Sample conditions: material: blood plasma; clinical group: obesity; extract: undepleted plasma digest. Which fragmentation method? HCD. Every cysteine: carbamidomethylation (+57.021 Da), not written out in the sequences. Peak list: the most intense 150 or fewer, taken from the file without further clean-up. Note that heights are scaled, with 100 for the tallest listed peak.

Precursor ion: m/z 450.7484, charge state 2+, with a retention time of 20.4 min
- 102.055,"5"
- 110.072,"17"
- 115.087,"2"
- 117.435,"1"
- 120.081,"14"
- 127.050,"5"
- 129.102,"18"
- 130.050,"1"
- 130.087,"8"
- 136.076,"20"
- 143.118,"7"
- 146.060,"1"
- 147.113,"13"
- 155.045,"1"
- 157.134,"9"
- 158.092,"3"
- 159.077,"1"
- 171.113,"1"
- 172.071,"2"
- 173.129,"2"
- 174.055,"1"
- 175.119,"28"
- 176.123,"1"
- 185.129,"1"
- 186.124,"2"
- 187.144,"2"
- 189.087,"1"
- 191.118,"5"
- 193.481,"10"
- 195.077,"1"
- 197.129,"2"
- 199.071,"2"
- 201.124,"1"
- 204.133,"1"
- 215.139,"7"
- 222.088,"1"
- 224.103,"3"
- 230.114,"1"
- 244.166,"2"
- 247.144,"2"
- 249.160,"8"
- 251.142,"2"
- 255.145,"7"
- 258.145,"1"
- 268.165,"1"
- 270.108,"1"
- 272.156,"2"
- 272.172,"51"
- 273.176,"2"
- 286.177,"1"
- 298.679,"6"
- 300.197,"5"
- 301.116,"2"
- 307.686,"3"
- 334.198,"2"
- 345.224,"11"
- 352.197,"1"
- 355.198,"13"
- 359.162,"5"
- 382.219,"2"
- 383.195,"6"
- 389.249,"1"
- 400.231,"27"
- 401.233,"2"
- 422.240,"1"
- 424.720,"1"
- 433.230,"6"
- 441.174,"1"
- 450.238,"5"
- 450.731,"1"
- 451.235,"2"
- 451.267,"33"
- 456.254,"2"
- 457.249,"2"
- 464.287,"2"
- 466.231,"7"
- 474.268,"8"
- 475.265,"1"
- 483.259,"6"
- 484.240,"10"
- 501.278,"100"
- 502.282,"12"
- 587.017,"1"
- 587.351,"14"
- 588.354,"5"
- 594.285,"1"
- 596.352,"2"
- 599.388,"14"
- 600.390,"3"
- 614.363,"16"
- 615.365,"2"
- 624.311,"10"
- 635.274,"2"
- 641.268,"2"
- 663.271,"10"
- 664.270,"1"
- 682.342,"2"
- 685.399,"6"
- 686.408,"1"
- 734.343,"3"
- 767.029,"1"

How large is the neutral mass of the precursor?
899.482 Da, i.e. (m/z − 1.00728) × 2.

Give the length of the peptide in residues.
The peptide is 8 residues long.

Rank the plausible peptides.
QSALTQPR
Chance of being right: 99%

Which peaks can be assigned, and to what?
internal AL-CO = 157.134; y1-NH3 = 158.092; internal SA = 159.077; y1 = 175.119; y1 iso1 = 176.123; internal AL = 185.129; internal LT-CO = 187.144; internal LT-H2O = 197.129; b2-NH3 = 199.071; internal LT = 215.139; internal TQ = 230.114; y4 2+ = 251.142; y2-NH3 = 255.145; internal ALT-H2O = 268.165; b3-NH3 = 270.108; y2 = 272.172; y2 iso1 = 273.176; internal ALT = 286.177; y5-H2O 2+ = 298.679; y5 2+ = 307.686; y6-H2O 2+ = 334.198; y3-H2O = 382.219; b4-NH3 = 383.195; y3 = 400.231; y3 iso1 = 401.233; b5-H2O = 483.259; b5-NH3 = 484.240; y4 = 501.278; y4 iso1 = 502.282; y5-H2O = 596.352; y5 = 614.363; y5 iso1 = 615.365; y6 = 685.399; y6 iso1 = 686.408

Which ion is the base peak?
m/z 501.278 is assigned as y4, that is, the last 4 residues (TQPR), charge 1+.

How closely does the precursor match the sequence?
The calculated m/z equals 450.7485; accordingly, the error equals -0.3 ppm.

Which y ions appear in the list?
y1, y2, y3, y4, y5 and y6.